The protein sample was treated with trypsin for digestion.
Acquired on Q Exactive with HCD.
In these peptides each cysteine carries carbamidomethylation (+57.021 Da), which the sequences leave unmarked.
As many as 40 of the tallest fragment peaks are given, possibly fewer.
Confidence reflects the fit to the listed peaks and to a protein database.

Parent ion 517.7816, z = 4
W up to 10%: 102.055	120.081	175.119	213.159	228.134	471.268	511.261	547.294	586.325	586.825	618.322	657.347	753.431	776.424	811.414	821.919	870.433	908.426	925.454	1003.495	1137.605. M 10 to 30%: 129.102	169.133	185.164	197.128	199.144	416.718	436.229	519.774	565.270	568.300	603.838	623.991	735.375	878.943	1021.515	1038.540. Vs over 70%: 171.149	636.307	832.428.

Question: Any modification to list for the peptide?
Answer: No, none to report.

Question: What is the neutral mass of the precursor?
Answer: 2067.097 Da. Working: subtract the proton mass 1.00728 from the m/z, then multiply by 4.

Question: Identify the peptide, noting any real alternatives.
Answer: VVLNSRPGKNGNPVAENFR
P(correct): 99%

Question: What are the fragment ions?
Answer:
636.31,y5
171.15,a2
832.43,y7
169.13,int(PV-CO)
199.14,b2
735.38,y6
416.72,y7 2+
878.94,y16 2+
623.99,y17 3+
565.27,y4
197.13,int(PV)
185.16,int(VL-CO)
436.23,y3
175.12,y1
102.06,Imm-E
870.43,y16-NH3 2+
471.27,int(LNSR)
1003.50,y9
228.13,int(LN)
120.08,Imm-F
821.92,y15 2+
213.16,int(VL)

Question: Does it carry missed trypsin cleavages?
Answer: Missed cleavage count: 1; located after K9.

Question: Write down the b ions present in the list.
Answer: b2.

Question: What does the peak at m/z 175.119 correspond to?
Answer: Identity of m/z 175.119: y1 - the last residue (R), charge 1+.